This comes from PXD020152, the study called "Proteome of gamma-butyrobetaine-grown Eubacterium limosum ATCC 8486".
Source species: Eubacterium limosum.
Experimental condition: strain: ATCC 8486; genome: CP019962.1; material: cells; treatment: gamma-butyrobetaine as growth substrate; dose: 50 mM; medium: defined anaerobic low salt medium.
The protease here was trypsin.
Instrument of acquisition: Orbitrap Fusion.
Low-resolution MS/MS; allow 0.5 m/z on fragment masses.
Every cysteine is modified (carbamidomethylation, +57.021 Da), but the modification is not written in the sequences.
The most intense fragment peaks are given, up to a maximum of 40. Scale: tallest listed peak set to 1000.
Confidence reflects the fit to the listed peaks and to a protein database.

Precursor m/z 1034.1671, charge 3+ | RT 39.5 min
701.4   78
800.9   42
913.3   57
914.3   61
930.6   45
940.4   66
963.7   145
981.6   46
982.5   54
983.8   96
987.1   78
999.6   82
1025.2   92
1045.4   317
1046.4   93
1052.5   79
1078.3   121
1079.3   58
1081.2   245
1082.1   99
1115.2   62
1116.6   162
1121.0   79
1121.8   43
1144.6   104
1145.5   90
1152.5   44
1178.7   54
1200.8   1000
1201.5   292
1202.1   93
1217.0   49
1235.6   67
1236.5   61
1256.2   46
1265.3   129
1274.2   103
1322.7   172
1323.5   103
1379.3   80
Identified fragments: 987.1 [y16++], 1052.5 [y17++ +M], 1081.2 [y18++ +G], 1116.6 [y19++ +A], 1200.8 [y21++ +PA], 800.9 [y21+++], 1322.7 [y23++ +DE], 1379.3 [y24++ +L], 963.7 [y25+++ +M], 701.4 [b6], 940.4 [b9 +PAA], 1265.3 [y22++ or b23++]
Peptide call: VLMLDEPAAGMNPNETEELMETIHFIR - very likely
Modifications: none
Chemical formula: C134H214N34O44S3
Error: +2.6 ppm
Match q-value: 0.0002